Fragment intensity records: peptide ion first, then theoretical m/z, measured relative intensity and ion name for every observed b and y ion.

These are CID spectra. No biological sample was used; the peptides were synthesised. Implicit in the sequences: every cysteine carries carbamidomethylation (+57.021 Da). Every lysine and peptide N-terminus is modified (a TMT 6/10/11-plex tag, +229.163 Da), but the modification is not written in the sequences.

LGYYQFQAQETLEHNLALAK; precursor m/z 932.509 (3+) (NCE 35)
<peaks>
343.254|6 (b1)
372.763|1 (y5²⁺)
376.276|35 (y1)
400.276|4 (b2)
447.313|44 (y2)
498.314|13 (y7²⁺)
560.397|45 (y3)
562.835|5 (y8²⁺)
563.339|17 (b3)
619.377|2 (y9²⁺)
631.434|72 (y4)
669.901|7 (y10²⁺)
726.402|18 (b4)
734.422|3 (y11²⁺)
744.518|50 (y5)
798.451|3 (y12²⁺)
833.970|11 (y13²⁺)
854.461|36 (b5)
858.561|65 (y6)
897.999|10 (y14²⁺)
969.483|32 (b14²⁺)
971.533|7 (y15²⁺)
995.620|43 (y7)
1001.529|19 (b6)
1026.505|100 (b15²⁺)
1083.047|80 (b16²⁺)
1117.094|3 (y17²⁺)
1118.565|71 (b17²⁺)
1124.662|26 (y8)
1129.588|29 (b7)
1175.107|34 (b18²⁺)
1198.626|3 (y18²⁺)
1200.625|25 (b8)
1210.626|24 (b19²⁺)
1227.137|14 (y19²⁺)
1237.747|8 (y9)
1328.684|12 (b9)
1338.794|6 (y10)
1457.726|13 (b10)
1467.837|2 (y11)
1558.774|6 (b11)
1595.895|2 (y12)
1666.932|2 (y13)
1671.858|4 (b12)
1800.901|15 (b13)
</peaks>

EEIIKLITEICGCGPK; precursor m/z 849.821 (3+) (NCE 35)
<peaks>
359.213|6 (b1)
376.276|7 (y1)
454.220|2 (y6²⁺)
473.328|17 (y2)
488.255|14 (b2)
530.350|20 (y3)
536.344|24 (b5²⁺)
592.886|36 (b6²⁺)
601.339|11 (b3)
649.428|61 (b7²⁺)
690.381|17 (y4)
699.952|31 (b8²⁺)
714.424|28 (b4)
747.402|39 (y5)
764.474|100 (b9²⁺)
821.016|61 (b10²⁺)
901.031|27 (b11²⁺)
907.433|49 (y6)
917.520|11 (y12²⁺)
929.542|13 (b12²⁺)
974.062|11 (y13²⁺)
1009.557|17 (b13²⁺)
1020.517|23 (y7)
1030.604|15 (y14²⁺)
1038.068|15 (b14²⁺)
1071.681|4 (b5)
1086.594|4 (b15²⁺)
1095.125|11 (y15²⁺)
1149.559|12 (y8)
1184.766|5 (b6)
1250.607|27 (y9)
1297.849|5 (b7)
1363.691|6 (y10)
1398.897|2 (b8)
1476.775|4 (y11)
1527.940|2 (b9)
1641.024|2 (b10)
</peaks>

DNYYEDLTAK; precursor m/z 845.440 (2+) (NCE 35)
<peaks>
345.197|14 (b1)
376.276|20 (y1)
447.313|17 (y2)
459.240|11 (b2)
548.361|17 (y3)
622.303|18 (b3)
661.445|85 (y4)
776.472|23 (y5)
785.367|17 (b4)
905.514|16 (y6)
914.409|22 (b5)
1029.436|100 (b6)
1068.578|23 (y7)
1142.520|16 (b7)
1231.641|9 (y8)
1243.568|11 (b8)
1314.605|8 (b9)
1345.684|15 (y9)
</peaks>

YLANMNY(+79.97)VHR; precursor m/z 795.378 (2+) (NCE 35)
<peaks>
312.178|11 (y2)
393.234|90 (b1)
411.246|11 (y3)
506.318|80 (b2)
507.205|15 (y7²⁺)
542.723|2 (y8²⁺)
577.355|66 (b3)
599.265|3 (y9²⁺)
654.276|15 (y4)
691.398|57 (b4)
708.323|29 (b9²⁺)
768.319|34 (y5)
822.438|26 (b5)
899.359|43 (y6)
936.481|25 (b6)
1013.402|73 (y7)
1084.439|100 (y8)
1179.511|34 (b7)
1197.523|79 (y9)
1278.579|51 (b8)
1415.638|64 (b9)
</peaks>

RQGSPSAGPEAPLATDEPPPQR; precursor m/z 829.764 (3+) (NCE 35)
<peaks>
297.672|2 (y5²⁺)
386.271|2 (b1)
400.230|3 (y3)
421.738|2 (b6²⁺)
457.256|4 (b7²⁺)
485.767|5 (b8²⁺)
497.283|7 (y4)
534.293|7 (b9²⁺)
594.336|100 (y5)
598.815|92 (b10²⁺)
610.817|6 (y11²⁺)
634.333|79 (b11²⁺)
646.336|3 (y12²⁺)
658.383|3 (b4)
682.860|10 (b12²⁺)
723.378|24 (y6)
739.402|17 (b13²⁺)
759.383|3 (y14²⁺)
774.920|17 (b14²⁺)
787.894|2 (y15²⁺)
838.405|6 (y7)
842.468|1 (b6)
882.958|43 (b16²⁺)
913.505|7 (b7)
915.455|3 (y18²⁺)
939.453|24 (y8)
947.479|53 (b17²⁺)
970.527|9 (b8)
996.005|5 (b18²⁺)
1010.490|17 (y9)
1044.532|2 (b19²⁺)
1123.574|5 (y10)
1157.087|5 (b21²⁺)
1196.622|8 (b10)
1220.627|39 (y11)
1267.659|18 (b11)
1291.664|9 (y12)
1517.759|1 (y14)
</peaks>

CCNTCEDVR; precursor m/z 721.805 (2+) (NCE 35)
<peaks>
274.187|34 (y2)
389.214|2 (y3)
390.201|1 (b1)
518.257|2 (y4)
664.274|3 (b3)
678.288|1 (y5)
765.322|2 (b4)
779.335|2 (y6)
893.378|2 (y7)
925.353|2 (b5)
1053.409|3 (y8)
1054.395|5 (b6)
1169.422|100 (b7)
1268.491|3 (b8)
</peaks>

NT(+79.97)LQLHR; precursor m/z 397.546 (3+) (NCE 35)
<peaks>
156.593|6 (y2²⁺)
175.119|18 (y1)
213.135|20 (y3²⁺)
277.164|34 (y4²⁺)
312.178|38 (y2)
333.706|43 (y5²⁺)
344.213|7 (b1)
424.213|3 (y6²⁺)
425.262|100 (y3)
508.760|13 (b6²⁺)
525.227|25 (b2)
553.320|53 (y4)
638.311|11 (b3)
766.370|12 (b4)
</peaks>

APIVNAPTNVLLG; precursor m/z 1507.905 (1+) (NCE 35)
<peaks>
511.344|11 (b3)
610.413|22 (b4)
713.419|6 (y7)
724.456|54 (b5)
784.456|2 (y8)
795.493|84 (b6)
892.545|2 (b7)
898.499|1 (y9)
993.593|8 (b8)
1107.636|46 (b9)
1206.704|89 (b10)
1207.704|25 (y12)
1319.788|96 (b11)
1432.873|100 (b12)
</peaks>

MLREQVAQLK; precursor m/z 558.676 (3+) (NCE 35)
<peaks>
315.702|5 (b3²⁺)
361.211|3 (b1)
376.276|22 (y1)
380.223|6 (b4²⁺)
444.252|10 (b5²⁺)
458.295|1 (y6²⁺)
474.295|5 (b2)
489.360|23 (y2)
493.786|10 (b6²⁺)
522.816|1 (y7²⁺)
529.305|13 (b7²⁺)
593.334|20 (b8²⁺)
600.867|7 (y8²⁺)
617.418|16 (y3)
630.396|2 (b3)
649.876|10 (b9²⁺)
657.409|8 (y9²⁺)
688.456|18 (y4)
759.438|100 (b4)
787.524|5 (y5)
887.497|1 (b5)
915.582|3 (y6)
986.565|1 (b6)
1044.625|2 (y7)
1057.603|2 (b7)
1185.661|2 (b8)
</peaks>